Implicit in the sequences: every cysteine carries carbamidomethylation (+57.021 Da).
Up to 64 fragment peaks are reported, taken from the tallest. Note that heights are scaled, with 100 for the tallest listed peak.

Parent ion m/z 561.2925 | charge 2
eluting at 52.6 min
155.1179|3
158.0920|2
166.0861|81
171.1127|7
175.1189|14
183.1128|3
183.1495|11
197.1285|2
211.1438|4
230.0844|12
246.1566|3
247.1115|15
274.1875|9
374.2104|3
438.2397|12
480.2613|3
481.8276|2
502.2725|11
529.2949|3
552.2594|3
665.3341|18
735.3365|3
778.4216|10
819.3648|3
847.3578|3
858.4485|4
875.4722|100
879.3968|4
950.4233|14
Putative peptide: VM[Oxidation]PLYQQAR - 0.99
Mods: oxidation on M2; Molecular formula: C49H80N14O14S; Monoisotopic mass: 1120.5699 Da; Matched intensity: 59%; Bonds covered: 7 of 8; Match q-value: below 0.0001; Protein match: Peptidase M48 domain-containing protein (PA4632, Q9HVF9); Position in protein: 262-270; Neutral mass: 1120.570 Da
Explained peaks: 158.0920 (y1-NH3+), 175.1189 (y1+), 183.1128 (b2-CH4SO+), 183.1495 (int. PL-CO), 211.1438 (int. PL), 246.1566 (y2+), 247.1115 (b2+), 374.2104 (y3+), 438.2397 (y7++), 502.2725 (y4+), 529.2949 (precursor-CH4SO++), 665.3341 (y5+), 778.4216 (y6+), 858.4485 (y7-NH3+), 875.4722 (y7+)

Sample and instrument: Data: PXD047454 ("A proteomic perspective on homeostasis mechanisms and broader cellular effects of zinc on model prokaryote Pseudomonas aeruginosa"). Sample origin: Pseudomonas aeruginosa PAO1. Recorded for this sample: material: cells; medium: M9 minimal medium; time: 16 h (mid-log phase). The digestion used trypsin. Instrument = Q Exactive.